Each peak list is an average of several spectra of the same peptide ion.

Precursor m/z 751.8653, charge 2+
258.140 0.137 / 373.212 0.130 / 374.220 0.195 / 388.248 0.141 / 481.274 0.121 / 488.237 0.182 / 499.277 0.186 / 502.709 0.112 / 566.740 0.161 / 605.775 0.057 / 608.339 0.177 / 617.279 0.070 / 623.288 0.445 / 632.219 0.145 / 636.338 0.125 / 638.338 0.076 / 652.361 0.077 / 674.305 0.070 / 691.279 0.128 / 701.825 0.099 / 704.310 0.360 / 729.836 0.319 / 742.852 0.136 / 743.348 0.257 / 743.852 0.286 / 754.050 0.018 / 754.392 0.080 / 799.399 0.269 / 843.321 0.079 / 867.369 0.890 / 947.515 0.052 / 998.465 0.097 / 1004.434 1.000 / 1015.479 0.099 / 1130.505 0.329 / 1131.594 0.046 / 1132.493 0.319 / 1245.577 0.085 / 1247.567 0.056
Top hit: TGVLQHYSEDTPR (99%)
Mods: none
Elemental formula: C64H99N19O23
Backbone bonds with an ion: 8 of 12
Peak assignments: b3 at 258.140, y3 at 373.212, b5-H2O at 481.274, y4 at 488.237, b5 at 499.277, y8²⁺ at 502.709, y9²⁺ at 566.740, a6 at 608.339, y5 at 617.279, y10²⁺ at 623.288, b6 at 636.338, y6 at 704.310, p-H2O²⁺ at 742.852, p-NH3²⁺ at 743.348, p-NH3²⁺ 13C at 743.852, b7 at 799.399, y7 at 867.369, b9-NH3 at 998.465, y8 at 1004.434, b9 at 1015.479, b10 at 1130.505, y9 at 1132.493, y10 at 1245.577

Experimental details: Organism(s): Zea mays. The fragmentation method was CID.